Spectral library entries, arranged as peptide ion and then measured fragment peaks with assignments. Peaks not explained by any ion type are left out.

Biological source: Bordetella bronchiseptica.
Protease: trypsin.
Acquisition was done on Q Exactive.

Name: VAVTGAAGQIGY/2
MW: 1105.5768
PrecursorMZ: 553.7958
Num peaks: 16
101.072 12 imm Q
136.076 100 imm Y
143.118 26 a2
171.113 58 b2
182.081 89 y1
230.113 10 internal TGA
239.102 61 y2
257.124 20 internal AGQ
299.171 7 internal GQI
301.151 8 internal TGAA
329.180 6 internal AVTG
352.185 10 y3
499.287 11 b6
570.325 8 b7
627.340 8 b8
737.396 8 b9-H2O
Reliability: very high